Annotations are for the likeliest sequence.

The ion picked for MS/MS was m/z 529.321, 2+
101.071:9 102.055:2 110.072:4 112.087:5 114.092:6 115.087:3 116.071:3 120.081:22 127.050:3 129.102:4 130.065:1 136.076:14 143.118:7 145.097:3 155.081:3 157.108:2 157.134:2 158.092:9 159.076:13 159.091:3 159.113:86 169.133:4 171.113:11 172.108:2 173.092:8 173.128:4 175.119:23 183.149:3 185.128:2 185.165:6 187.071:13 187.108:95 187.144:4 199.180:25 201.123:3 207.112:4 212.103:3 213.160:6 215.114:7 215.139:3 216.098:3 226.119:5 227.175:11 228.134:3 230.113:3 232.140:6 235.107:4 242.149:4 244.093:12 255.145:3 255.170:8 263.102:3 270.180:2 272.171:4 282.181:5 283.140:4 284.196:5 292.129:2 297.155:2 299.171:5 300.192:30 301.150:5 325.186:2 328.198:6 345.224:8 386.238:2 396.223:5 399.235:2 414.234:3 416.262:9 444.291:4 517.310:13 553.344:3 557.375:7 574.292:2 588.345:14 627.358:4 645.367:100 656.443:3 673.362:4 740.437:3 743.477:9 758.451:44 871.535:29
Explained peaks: 175.119 y(1), 232.140 y(2), 345.224 y(3), 416.262 y(4), 517.310 y(5), 588.345 y(6), 645.367 y(7), 758.451 y(8), 871.535 y(9), 187.108 b(2), 300.192 b(3), 157.108 y(1)-H2O, 158.092 y(1)-NH3, 215.114 y(2)-NH3, 328.198 y(3)-NH3, 399.235 y(4)-NH3, 627.358 y(7)-H2O, 740.437 y(8)-H2O, 282.181 b(3)-H2O, 159.113 a(2), 143.118 LG-CO internal, 145.097 AT-CO internal, 155.081 AT-H2O internal, 157.134 AL-CO internal, 171.113 LG internal, 173.092 AT internal, 185.128 AL internal, 185.165 VL-CO internal, 199.180 LL-CO internal, 212.103 GAT-H2O internal, 213.160 VL internal, 227.175 LL internal, 230.113 GAT internal, 242.149 LGA internal, 284.196 LLG internal, 301.150 GATA internal, 112.087 imm(R-NH3)
Best hit: SVLLGATALGR, high
Mods: none; Molecular formula: C46H84N14O14; Monoisotopic mass: 1056.6291 Da; Share of listed intensity explained: 72%; Cleavages seen: 9 of 10; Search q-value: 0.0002; Protein match: proton-translocating NAD(P)(+) transhydrogenase (Synpcc7942_1612, Q31MS7); Location: 171-181; Taxon: Synechococcus elongatus; Measured neutral mass: 1056.627 Da

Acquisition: In terms of species, the sample is from Synechococcus elongatus PCC 7942 = FACHB-805. Isolated thylakoid membranes digested in-solution with trypsin (Rapigest, ammonium bicarbonate), C18 StageTip desalting; nanoLC-MS/MS on a Q Exactive in data-dependent top-10 mode; label-free quantification in Progenesis QI. Enzyme used for proteolysis: trypsin. Acquisition instrument: Q Exactive.